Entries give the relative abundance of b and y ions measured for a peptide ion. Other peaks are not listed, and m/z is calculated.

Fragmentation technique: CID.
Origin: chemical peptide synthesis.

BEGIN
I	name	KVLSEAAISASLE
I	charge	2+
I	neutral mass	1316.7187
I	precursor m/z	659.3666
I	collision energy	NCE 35
228.171 [24] <b2>;
261.145 [94] <y2>;
341.255 [124] <b3>;
348.177 [86] <y3>;
419.214 [47] <y4>;
428.287 [23] <b4>;
450.263 [7] <b9^2>;
485.782 [14] <b10^2>;
506.246 [608] <y5>;
529.298 [99] <b11^2>;
557.329 [57] <b5>;
585.840 [281] <b12^2>;
619.330 [152] <y6>;
628.366 [86] <b6>;
690.367 [64] <y7>;
699.404 [179] <b7>;
761.404 [48] <y8>;
812.488 [999] <b8>;
890.447 [14] <y9>;
899.520 [119] <b9>;
970.557 [195] <b10>;
977.479 [78] <y10>;
1057.589 [208] <b11>;
1090.563 [36] <y11>;
1170.673 [95] <b12>;
1189.631 [8] <y12>
END

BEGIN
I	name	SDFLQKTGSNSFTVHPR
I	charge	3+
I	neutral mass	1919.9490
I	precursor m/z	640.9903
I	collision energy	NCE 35
203.066 [35] <b2>;
205.119 [25] <y3^2>;
254.653 [38] <y4^2>;
272.172 [336] <y2>;
305.177 [97] <y5^2>;
350.135 [372] <b3>;
360.190 [15] <b6^2>;
378.711 [70] <y6^2>;
409.231 [428] <y3>;
422.227 [73] <y7^2>;
439.224 [6] <b8^2>;
463.219 [197] <b4>;
479.249 [87] <y8^2>;
482.740 [32] <b9^2>;
508.299 [404] <y4>;
522.765 [85] <y9^2>;
539.762 [43] <b10^2>;
551.275 [142] <y10^2>;
583.278 [224] <b11^2>;
591.277 [153] <b5>;
601.799 [259] <y11^2>;
609.347 [999] <y5>;
656.812 [132] <b12^2>;
665.847 [591] <y12^2>;
707.336 [78] <b13^2>;
719.372 [50] <b6>;
729.876 [713] <y13^2>;
756.415 [327] <y6>;
786.418 [607] <y14^2>;
820.420 [62] <b7>;
825.400 [585] <b15^2>;
843.447 [138] <y7>;
859.952 [425] <y15^2>;
877.441 [55] <b8>;
917.466 [33] <y16^2>;
957.490 [28] <y8>;
964.473 [46] <b9>;
1044.522 [13] <y9>;
1078.516 [41] <b10>;
1101.544 [10] <y10>;
1165.548 [55] <b11>;
1202.591 [21] <y11>;
1312.617 [20] <b12>;
1330.686 [2] <y12>;
1413.664 [10] <b13>;
1512.733 [34] <b14>
END

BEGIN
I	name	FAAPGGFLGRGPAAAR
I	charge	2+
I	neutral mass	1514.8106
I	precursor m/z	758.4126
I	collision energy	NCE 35
219.113 [60] <b2>;
246.156 [44] <y2>;
290.150 [60] <b3>;
317.193 [49] <y3>;
378.217 [13] <y8^2>;
387.203 [50] <b4>;
388.230 [41] <y4>;
434.759 [65] <y9^2>;
444.224 [152] <b5>;
485.283 [221] <y5>;
501.246 [63] <b6>;
508.293 [114] <y10^2>;
516.275 [48] <b11^2>;
536.804 [156] <y11^2>;
542.305 [716] <y6>;
565.315 [102] <y12^2>;
600.320 [108] <b13^2>;
613.841 [999] <y13^2>;
635.838 [186] <b14^2>;
648.314 [92] <b7>;
649.360 [536] <y14^2>;
671.357 [150] <b15^2>;
684.878 [270] <y15^2>;
698.406 [145] <y7>;
761.398 [15] <b8>;
818.420 [90] <b9>;
868.511 [114] <y9>;
974.521 [459] <b10>;
1015.580 [88] <y10>;
1031.542 [165] <b11>;
1072.601 [48] <y11>;
1128.595 [55] <b12>;
1129.623 [51] <y12>;
1199.632 [110] <b13>;
1226.675 [87] <y13>;
1270.669 [136] <b14>;
1297.712 [53] <y14>;
1341.706 [703] <b15>;
1368.750 [67] <y15>
END

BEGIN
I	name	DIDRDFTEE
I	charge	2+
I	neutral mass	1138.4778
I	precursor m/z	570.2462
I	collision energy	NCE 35
229.118 [70] <b2>;
277.103 [101] <y2>;
308.140 [5] <b5^2>;
344.145 [26] <b3>;
378.151 [174] <y3>;
432.198 [38] <b7^2>;
456.191 [34] <y7^2>;
496.720 [373] <b8^2>;
500.246 [75] <b4>;
512.733 [90] <y8^2>;
525.219 [58] <y4>;
615.273 [49] <b5>;
640.246 [42] <y5>;
762.342 [407] <b6>;
796.347 [35] <y6>;
863.389 [529] <b7>;
911.374 [274] <y7>;
992.432 [999] <b8>;
1024.458 [1] <y8>
END

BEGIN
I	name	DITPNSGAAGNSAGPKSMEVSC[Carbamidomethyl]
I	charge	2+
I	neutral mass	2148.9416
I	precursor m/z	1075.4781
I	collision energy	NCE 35
330.166 [4] <b3>;
365.149 [8] <y3>;
427.219 [4] <b4>;
494.192 [8] <y4>;
541.262 [2] <b5>;
625.232 [7] <y5>;
628.294 [8] <b6>;
685.315 [5] <b7>;
697.806 [1] <y14^2>;
712.264 [16] <y6>;
733.324 [1] <y15^2>;
756.352 [25] <b8>;
761.835 [4] <y16^2>;
763.366 [5] <b17^2>;
805.351 [12] <y17^2>;
827.389 [40] <b9>;
828.886 [26] <b18^2>;
840.359 [13] <y7>;
862.372 [9] <y18^2>;
884.411 [21] <b10>;
893.407 [37] <b19^2>;
910.899 [999] <y19^2>;
937.412 [42] <y8>;
942.941 [123] <b20^2>;
961.423 [411] <y20^2>;
986.457 [82] <b21^2>;
994.433 [103] <y9>;
998.454 [21] <b11>;
1017.965 [21] <y21^2>;
1065.470 [28] <y10>;
1085.486 [4] <b12>;
1152.502 [44] <y11>;
1156.523 [29] <b13>;
1213.544 [15] <b14>;
1266.545 [18] <y12>;
1310.597 [2] <b15>;
1323.567 [98] <y13>;
1394.604 [80] <y14>;
1438.692 [13] <b16>;
1465.641 [17] <y15>;
1522.662 [37] <y16>;
1525.724 [10] <b17>;
1609.694 [19] <y17>;
1656.765 [26] <b18>;
1723.737 [4] <y18>;
1785.807 [24] <b19>;
1820.790 [23] <y19>;
1884.876 [15] <b20>;
1971.908 [2] <b21>
END